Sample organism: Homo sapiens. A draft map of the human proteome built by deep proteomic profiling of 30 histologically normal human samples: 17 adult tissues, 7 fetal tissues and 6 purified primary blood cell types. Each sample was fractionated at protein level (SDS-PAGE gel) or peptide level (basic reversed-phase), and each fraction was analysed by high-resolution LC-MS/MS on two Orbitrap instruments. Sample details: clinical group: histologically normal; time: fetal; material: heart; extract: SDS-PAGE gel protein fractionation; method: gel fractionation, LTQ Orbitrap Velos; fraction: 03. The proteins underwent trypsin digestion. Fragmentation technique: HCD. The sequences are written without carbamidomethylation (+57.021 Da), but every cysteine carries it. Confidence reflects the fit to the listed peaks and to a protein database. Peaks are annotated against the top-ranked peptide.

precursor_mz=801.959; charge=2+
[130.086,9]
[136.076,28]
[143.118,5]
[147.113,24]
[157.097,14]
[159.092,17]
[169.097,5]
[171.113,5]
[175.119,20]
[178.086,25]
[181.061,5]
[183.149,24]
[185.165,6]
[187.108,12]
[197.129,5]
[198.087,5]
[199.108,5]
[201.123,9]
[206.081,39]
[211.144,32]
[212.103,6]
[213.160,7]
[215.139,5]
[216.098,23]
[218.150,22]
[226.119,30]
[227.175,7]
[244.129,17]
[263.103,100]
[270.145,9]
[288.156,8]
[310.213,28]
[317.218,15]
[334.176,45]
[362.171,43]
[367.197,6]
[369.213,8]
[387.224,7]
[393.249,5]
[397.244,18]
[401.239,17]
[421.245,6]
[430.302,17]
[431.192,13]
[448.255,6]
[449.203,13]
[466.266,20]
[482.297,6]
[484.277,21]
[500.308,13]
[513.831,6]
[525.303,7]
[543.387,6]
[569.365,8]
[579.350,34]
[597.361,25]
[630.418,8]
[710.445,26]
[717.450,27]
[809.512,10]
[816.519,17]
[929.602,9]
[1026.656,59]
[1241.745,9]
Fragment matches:
- y1 +K, 147.113
- y2 +A, 218.150
- y3 +V, 317.218
- y4 +I, 430.302
- y5 +I, 543.387
- y6 +S, 630.418
- y7 +S, 717.450
- y8 +V, 816.519
- y9 +L, 929.602
- y10 +P, 1026.656
- y10²⁺, 513.831
- y12 +SQ, 1241.745
- b1 +[Acetyl]-Y, 206.081
- b2 +G, 263.103
- b3 +V, 362.171
- b4 +S, 449.203
- y1-NH3, 130.086
- y2-NH3, 201.123
- b4-H2O, 431.192
- a1, 178.086
- a3, 334.176
- internal-VA-CO, 143.118
- internal-GV, 157.097
- internal-VS-H2O, 169.097
- internal-VA, 171.113
- internal-PL-CO, 183.149
- internal-LV-CO, 185.165
- internal-VS, 187.108
- internal-SQ-H2O, 198.087
- internal-PL, 211.144
- internal-LV, 213.160
- internal-SQ, 216.098
- internal-QP, 226.119
- internal-II, 227.175
- internal-GVS, 244.129
- internal-SSI-H2O, 270.145
- internal-SSI, 288.156
- internal-PLV, 310.213
- internal-LVSS, 387.224
- internal-PLVS, 397.244
- internal-SSII, 401.239
- internal-PLVSS, 484.277
- internal-PLVSSI, 597.361
- immonium Y, 136.076
Call: [Acetyl]-YGVSQPLVSSIIVAK (firm)
From protein: Titin (TTN, Q8WZ42)
Location: 28664-28678
Organism: Homo sapiens
Observed mass: 1601.903 Da